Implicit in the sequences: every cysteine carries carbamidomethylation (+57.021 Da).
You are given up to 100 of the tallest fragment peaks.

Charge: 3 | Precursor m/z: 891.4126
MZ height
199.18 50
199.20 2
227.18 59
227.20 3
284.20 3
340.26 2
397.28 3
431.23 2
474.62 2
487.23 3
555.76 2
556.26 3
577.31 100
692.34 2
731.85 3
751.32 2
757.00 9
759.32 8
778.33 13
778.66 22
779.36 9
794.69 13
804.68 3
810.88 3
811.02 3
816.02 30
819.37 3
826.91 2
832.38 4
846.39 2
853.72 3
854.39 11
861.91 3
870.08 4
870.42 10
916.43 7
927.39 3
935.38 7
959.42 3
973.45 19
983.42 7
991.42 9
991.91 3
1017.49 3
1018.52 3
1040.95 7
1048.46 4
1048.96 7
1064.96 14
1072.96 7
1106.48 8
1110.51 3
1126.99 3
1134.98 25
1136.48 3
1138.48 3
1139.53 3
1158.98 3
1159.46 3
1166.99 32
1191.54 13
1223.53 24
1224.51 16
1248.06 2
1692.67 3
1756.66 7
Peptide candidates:
#1 ILIGM[+15.9949]YNCAHEMLHGHSDPSFAR 0.60
#2 ILIGMYNCAHEM[+15.9949]LHGHSDPSFAR 0.35
Observed mass: 2671.216 Da
Peaks accounted for, taking the likeliest candidate: 577.31 -> y5, 227.18 -> b2, 199.18 -> a2, 1166.99 -> y20++, 816.02 -> y21+++, 1223.53 -> y21++, 778.66 -> y20+++ 13C, 973.45 -> y9, 1064.96 -> y18++, 778.33 -> y20+++, 870.42 -> precursor-CH4SO+++ 13C, 779.36 -> y7, 1106.48 -> y19-CH4SO++, 916.43 -> y8, 1048.96 -> b18++ 13C, 983.42 -> y17++, 1048.46 -> b18++, 870.08 -> precursor-CH4SO+++, 1110.51 -> y10, 810.88 -> y14++, 397.28 -> b4, 1138.48 -> y19++, 284.20 -> int LIG, 556.26 -> y10++ 13C, 487.23 -> y9++, 853.72 -> y22+++, 846.39 -> y15++, 555.76 -> y10++, 431.23 -> int LIGM[+15.9949], 692.34 -> y6, 340.26 -> b3

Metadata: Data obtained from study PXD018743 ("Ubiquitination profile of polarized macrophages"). Organism of origin: Mus musculus. Experimental condition: material: macrophages; treatment: lipopolysaccharide; extract: K-ε-GG ubiquitin remnant peptide enrichment. Cleaved with trypsin. The spectra come from Q Exactive, and fragmentation was by HCD.